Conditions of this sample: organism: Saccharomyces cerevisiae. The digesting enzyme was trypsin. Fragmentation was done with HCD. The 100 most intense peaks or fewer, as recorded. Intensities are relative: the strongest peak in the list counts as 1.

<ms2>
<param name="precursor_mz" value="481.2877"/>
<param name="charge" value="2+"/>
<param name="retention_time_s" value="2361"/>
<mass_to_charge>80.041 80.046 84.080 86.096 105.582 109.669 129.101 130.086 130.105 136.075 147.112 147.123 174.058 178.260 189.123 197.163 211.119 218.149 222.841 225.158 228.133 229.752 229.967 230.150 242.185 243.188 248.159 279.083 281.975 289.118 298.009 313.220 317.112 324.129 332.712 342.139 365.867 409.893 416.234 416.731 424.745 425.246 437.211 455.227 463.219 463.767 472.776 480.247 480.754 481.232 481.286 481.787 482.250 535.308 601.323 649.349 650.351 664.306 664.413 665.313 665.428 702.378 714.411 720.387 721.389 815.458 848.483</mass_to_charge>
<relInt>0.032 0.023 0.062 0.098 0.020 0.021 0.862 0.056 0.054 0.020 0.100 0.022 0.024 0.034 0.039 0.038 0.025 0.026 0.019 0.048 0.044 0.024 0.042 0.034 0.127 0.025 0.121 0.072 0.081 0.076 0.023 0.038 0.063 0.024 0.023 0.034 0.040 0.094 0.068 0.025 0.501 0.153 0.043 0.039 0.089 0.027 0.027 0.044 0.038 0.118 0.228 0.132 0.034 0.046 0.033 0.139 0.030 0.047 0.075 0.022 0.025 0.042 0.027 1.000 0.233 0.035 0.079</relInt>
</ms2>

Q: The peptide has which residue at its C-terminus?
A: Residue: lysine (K).

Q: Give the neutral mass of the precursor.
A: 960.561 Da, where the mass equals 2 times (m/z − 1.00728).

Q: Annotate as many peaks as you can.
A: 84.08 (imm K-NH3); 86.10 (imm L/I); 129.10 (y1-H2O); 130.09 (y1-NH3); 130.11 (y1-H2O+i); 147.11 (y1); 225.16 (b2-NH3); 230.15 (y2-H2O); 242.19 (b2); 243.19 (b2+i); 248.16 (y2); 313.22 (b3); 416.23 (y8-NH3^2); 416.73 (y8-NH3^2+i); 424.75 (y8^2); 425.25 (y8^2+i); 472.78 (p-NH3^2); 481.29 (p^2); 481.79 (p^2+i); 535.31 (y5); 601.32 (b6); 649.35 (y6); 650.35 (y6+i); 702.38 (y7-H2O); 714.41 (b7); 720.39 (y7); 721.39 (y7+i); 815.46 (b8); 848.48 (y8)

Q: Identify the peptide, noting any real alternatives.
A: LKANSSITK, probability 0.99